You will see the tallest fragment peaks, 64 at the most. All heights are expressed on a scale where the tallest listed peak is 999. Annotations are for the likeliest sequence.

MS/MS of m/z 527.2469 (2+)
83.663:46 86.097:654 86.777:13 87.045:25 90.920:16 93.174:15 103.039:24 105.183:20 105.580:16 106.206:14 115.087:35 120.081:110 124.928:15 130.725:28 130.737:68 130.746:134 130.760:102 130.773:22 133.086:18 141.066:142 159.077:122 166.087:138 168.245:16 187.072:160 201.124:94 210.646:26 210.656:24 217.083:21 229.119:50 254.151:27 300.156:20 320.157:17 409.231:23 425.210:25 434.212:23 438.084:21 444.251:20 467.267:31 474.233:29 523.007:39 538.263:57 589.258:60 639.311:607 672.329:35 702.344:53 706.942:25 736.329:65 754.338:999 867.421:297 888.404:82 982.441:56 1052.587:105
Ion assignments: 166.087 is y1 +F | 538.263 is y4 +RSE | 639.311 is y5 +T | 320.157 is y5++ | 754.338 is y6 +D | 867.421 is y7 +I | 434.212 is y7++ | 982.441 is y8 +D | 187.072 is b2 +AD | 300.156 is b3 +I | 672.329 is b6 +DTR | 888.404 is b8 +SE | 736.329 is y6-H2O | 425.210 is y7-H2O++ | 159.077 is a2 | 201.124 is internal DI-CO | 217.083 is internal DT | 229.119 is internal DI | 474.233 is internal TRSE | 86.097 is immonium L/I | 120.081 is immonium F
First choice: ADIDTRSEF [0.99]
Error: +1.7 ppm
Matched intensity: 75%
Bonds covered: 7 of 8
Residues whose order the peaks leave open: S7-E8

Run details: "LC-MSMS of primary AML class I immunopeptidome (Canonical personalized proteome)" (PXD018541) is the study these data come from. The sample is from Homo sapiens. Conditions of this sample: material: xenograft tumor from NSG mouse; clinical group: acute myeloid leukemia; extract: MHC class I peptides. No digest: the peptides were measured without adding a protease. The peptides were measured on Q Exactive HF.